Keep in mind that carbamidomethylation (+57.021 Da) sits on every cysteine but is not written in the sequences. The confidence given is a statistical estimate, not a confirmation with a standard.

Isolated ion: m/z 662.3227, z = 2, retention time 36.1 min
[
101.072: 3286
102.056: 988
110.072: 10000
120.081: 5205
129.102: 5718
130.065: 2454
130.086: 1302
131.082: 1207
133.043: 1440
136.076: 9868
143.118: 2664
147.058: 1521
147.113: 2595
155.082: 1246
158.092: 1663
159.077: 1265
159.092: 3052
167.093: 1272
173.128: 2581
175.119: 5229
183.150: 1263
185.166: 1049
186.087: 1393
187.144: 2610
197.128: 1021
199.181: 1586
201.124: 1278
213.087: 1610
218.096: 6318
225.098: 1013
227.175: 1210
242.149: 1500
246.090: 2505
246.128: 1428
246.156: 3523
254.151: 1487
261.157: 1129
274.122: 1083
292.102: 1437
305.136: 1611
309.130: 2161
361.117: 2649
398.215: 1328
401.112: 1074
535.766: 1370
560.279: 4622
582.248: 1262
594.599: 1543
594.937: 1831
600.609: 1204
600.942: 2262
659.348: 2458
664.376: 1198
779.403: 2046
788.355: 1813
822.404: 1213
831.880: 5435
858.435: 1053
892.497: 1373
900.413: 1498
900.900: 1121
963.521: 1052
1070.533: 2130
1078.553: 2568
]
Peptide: [Carbamyl]-MADALDNYVIR
Est. probability: 0.70
Other candidates: -
Precursor neutral mass: 1322.631 Da
Matched peaks: 175.119 (y1), 664.376 (y5), 779.403 (y6), 963.521 (y8), 1078.553 (y9), 246.090 (b2), 361.117 (b3), 158.092 (y1-NH3), 147.058 (a1), 218.096 (a2), 136.076 (immonium Y)

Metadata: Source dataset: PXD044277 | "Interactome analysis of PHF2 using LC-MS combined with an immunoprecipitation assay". Source organism: Homo sapiens. Protease used: trypsin. The mass spectrometer used was Q Exactive, with HCD as the fragmentation method.